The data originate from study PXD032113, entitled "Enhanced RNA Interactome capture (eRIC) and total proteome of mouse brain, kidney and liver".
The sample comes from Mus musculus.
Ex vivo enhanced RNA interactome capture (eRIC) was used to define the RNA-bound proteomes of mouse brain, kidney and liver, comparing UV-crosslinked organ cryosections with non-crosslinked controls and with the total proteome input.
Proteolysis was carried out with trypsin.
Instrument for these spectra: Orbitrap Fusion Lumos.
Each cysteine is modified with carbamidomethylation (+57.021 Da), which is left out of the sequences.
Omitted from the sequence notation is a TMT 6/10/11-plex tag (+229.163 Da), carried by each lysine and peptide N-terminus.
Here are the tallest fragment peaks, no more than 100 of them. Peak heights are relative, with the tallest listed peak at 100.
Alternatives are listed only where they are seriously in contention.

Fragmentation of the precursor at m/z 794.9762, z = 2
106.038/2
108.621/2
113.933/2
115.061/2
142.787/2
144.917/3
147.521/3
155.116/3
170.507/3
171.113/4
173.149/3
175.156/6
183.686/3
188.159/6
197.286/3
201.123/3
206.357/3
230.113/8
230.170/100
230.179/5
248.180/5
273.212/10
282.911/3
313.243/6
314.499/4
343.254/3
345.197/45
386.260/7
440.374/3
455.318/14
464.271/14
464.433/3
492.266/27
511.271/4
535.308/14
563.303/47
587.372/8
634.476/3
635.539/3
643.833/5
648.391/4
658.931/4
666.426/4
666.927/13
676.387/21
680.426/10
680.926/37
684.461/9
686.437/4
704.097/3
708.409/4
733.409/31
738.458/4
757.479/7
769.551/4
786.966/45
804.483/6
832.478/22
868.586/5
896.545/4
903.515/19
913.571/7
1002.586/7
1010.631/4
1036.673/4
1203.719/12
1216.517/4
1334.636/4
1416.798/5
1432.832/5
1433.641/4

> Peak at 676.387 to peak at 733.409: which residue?
A gap of 57.022 fits glycine (G), residue mass 57.021.

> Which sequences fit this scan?
1. DFAIGVAVKPN (confidence 0.99)

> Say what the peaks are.
internal-IG 171.113 | y2 230.113 | intact tag 230.170 | b1 345.197 | internal-KP 455.318 | a2 464.271 | b2 492.266 | a3 535.308 | b3 563.303 | y3 587.372 | a4 648.391 | b4 676.387 | b9^2 680.426 | y4 686.437 | b5 733.409 | y5 757.479 | a6 804.483 | b6 832.478 | y7-NH3 896.545 | b7 903.515 | y7 913.571 | b8 1002.586

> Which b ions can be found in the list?
b1, b2, b3, b4, b5, b6, b7, b8 and b9.

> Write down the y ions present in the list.
y2, y3, y4, y5 and y7.

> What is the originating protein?
Collagen alpha-1(XV) chain (Col15a1, O35206), residues 90 to 100.

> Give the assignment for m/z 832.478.
m/z 832.478 is b6: the first 6 residues (DFAIGV), charge 1+.